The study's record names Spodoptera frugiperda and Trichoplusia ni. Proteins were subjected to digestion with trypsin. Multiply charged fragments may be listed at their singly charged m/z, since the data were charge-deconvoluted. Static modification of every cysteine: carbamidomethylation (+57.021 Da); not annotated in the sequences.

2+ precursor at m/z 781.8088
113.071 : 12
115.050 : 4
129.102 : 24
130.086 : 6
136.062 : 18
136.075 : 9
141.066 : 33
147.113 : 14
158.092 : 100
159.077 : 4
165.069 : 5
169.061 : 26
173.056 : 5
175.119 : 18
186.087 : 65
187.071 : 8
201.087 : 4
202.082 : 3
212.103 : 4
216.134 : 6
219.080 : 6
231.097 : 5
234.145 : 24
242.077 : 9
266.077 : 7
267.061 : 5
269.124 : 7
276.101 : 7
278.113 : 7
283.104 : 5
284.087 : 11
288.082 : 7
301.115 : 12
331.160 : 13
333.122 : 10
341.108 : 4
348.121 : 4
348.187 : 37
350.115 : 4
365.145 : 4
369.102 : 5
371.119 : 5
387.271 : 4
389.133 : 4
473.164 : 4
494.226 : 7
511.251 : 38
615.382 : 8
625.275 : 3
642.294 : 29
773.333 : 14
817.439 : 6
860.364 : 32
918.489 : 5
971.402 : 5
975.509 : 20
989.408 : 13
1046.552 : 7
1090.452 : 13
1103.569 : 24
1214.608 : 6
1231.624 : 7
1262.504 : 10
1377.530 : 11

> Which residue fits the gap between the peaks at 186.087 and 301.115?
The interval measures 115.028 and matches aspartate (D), residue mass 115.027.

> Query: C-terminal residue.
K, that is, lysine.

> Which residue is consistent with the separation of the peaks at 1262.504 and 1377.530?
Subtraction gives 115.026, which matches the residue mass of aspartate (D) (115.027).

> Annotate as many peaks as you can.
mz,ion
147.113,y1
234.145,y2
348.187,y3
511.251,y4
642.294,y5
773.333,y6
860.364,y7
989.408,y8
1090.452,y9
1262.504,y11
1377.530,y12
186.087,b2
301.115,b3
473.164,b5
129.102,y1-H2O
130.086,y1-NH3
216.134,y2-H2O
331.160,y3-NH3
494.226,y4-NH3
971.402,y8-H2O
169.061,b2-NH3
283.104,b3-H2O
284.087,b3-NH3
341.108,b4-NH3
158.092,a2
159.077,internal AD-CO
173.056,internal DG
187.071,internal AD
202.082,internal NS
219.080,internal SM
231.097,internal TE
278.113,internal YN
288.082,internal DGD
348.121,internal ESM
365.145,internal YNS
389.133,internal DGDT
136.075,immonium Y

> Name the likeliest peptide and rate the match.
1. NADGDTESMMYNSK, probability 0.99

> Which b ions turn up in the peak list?
b2, b3 and b5.

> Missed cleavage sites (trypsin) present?
Count: 0.

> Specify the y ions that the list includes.
y1, y2, y3, y4, y5, y6, y7, y8, y9, y11 and y12.

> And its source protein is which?
Monocarboxylate transporter 3 isoform X1 (LOC118275973, A0A9R0DET0, Spodoptera frugiperda), residues 435 to 448 (other genes whose proteins hold it: 2).